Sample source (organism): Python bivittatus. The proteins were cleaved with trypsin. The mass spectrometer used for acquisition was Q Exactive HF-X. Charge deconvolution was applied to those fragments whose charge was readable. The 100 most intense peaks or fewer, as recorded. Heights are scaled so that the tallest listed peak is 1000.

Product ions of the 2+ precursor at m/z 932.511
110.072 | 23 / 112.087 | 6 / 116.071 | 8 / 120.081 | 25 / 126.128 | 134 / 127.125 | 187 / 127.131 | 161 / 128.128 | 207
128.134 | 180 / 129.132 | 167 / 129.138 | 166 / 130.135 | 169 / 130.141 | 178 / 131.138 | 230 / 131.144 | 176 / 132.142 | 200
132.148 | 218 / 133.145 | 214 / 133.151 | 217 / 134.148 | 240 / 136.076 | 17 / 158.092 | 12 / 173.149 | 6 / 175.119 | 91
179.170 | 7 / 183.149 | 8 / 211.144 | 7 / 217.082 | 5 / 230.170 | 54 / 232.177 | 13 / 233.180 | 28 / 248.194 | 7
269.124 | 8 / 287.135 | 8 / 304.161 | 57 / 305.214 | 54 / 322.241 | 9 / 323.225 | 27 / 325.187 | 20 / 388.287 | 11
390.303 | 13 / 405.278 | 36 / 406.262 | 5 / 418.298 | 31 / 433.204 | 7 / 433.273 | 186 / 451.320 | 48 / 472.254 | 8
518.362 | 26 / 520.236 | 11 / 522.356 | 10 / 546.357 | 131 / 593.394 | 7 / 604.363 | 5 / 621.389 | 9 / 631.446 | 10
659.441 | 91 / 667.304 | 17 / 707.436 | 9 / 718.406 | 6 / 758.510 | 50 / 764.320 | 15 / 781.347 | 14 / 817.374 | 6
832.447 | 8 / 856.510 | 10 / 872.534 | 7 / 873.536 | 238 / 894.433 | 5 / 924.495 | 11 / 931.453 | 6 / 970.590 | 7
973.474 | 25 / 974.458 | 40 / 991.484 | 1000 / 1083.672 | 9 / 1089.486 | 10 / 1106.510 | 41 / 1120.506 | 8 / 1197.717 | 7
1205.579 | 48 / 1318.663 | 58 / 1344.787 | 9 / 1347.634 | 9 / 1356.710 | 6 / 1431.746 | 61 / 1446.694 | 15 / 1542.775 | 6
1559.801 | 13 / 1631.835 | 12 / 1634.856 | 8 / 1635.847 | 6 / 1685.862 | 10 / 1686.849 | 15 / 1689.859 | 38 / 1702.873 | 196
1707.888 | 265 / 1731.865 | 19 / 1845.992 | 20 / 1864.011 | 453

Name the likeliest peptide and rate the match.
1. (+304.21)-QIIVDPLNFSEER 99%

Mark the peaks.
175.119 = y1+; 304.161 = y2+; 433.204 = y3+; 520.236 = y4+; 667.304 = y5+; 781.347 = y6+; 894.433 = y7+; 991.484 = y8+; 1106.510 = y9+; 1205.579 = y10+; 1318.663 = y11+; 1431.746 = y12+; 433.273 = b1+; 546.357 = b2+; 659.441 = b3+; 758.510 = b4+; 873.536 = b5+; 970.590 = b6+; 1083.672 = b7+; 1197.717 = b8+; 1344.787 = b9+; 158.092 = y1-NH3+; 287.135 = y2-NH3+; 764.320 = y6-NH3+; 973.474 = y8-H2O+; 974.458 = y8-NH3+; 1089.486 = y9-NH3+; 856.510 = b5-NH3+; 405.278 = a1+; 518.362 = a2+; 631.446 = a3+; 1864.011 = parent+; 183.149 = internal PL-CO; 211.144 = internal PL; 217.082 = internal SE; 325.187 = internal PLN; 472.254 = internal PLNF; 112.087 = imm(R-NH3); 120.081 = imm(F); 305.214 = whole tag; 126.128 = tag reporter; 127.125 = tag reporter; 127.131 = tag reporter; 128.128 = tag reporter; 128.134 = tag reporter; 129.132 = tag reporter; 129.138 = tag reporter; 130.135 = tag reporter; 130.141 = tag reporter; 131.138 = tag reporter; 131.144 = tag reporter; 132.142 = tag reporter; 132.148 = tag reporter; 133.145 = tag reporter; 133.151 = tag reporter; 134.148 = tag reporter

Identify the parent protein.
Catenin alpha-1 (CTNNA1, A0A9F2QY62), residues 287 to 299.

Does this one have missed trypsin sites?
No missed sites.

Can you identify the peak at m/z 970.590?
m/z 970.590 is identified as b6+, representing the first 6 residues (QIIVDP), charge 1+.

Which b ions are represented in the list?
b1, b2, b3, b4, b5, b6, b7, b8 and b9.